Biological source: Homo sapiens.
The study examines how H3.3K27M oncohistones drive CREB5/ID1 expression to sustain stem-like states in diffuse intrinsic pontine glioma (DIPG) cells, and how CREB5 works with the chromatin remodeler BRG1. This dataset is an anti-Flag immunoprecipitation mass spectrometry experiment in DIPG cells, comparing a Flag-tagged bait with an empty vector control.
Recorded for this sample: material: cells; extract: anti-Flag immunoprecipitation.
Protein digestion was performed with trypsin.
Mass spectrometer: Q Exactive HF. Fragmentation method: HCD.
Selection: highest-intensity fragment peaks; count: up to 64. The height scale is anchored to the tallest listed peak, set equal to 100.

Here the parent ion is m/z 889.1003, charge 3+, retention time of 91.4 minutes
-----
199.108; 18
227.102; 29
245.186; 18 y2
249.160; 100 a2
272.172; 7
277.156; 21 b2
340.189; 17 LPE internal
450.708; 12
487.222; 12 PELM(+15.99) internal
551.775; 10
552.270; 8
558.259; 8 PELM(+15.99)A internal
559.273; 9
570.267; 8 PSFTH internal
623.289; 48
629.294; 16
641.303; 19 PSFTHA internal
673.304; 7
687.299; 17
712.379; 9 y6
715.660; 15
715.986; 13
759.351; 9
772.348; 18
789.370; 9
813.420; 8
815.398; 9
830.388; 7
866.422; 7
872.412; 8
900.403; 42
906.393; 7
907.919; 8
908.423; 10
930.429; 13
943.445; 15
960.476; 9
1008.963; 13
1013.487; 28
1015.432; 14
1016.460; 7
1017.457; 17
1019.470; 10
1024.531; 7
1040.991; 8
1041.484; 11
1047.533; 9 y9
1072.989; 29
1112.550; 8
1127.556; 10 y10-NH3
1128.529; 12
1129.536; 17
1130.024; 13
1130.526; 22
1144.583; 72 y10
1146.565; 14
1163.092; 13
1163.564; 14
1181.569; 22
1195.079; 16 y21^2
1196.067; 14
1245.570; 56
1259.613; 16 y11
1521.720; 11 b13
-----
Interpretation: YLPELM(+15.99)AEKDSLDPSFTHAMQLL, 90%
Elemental formula: C119H185N27O38S2
Monoisotopic mass: 2664.2815 Da
Cleavages seen: 6 of 22
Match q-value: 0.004
Protein: KH domain-containing, RNA-binding, signal transduction-associated protein 1 (KHDRBS1, Q07666)
Cleavage: one end was not made by the enzyme
Residues the ladder does not order: Y1-L2, P3-L12, S15-T17, H18-Q21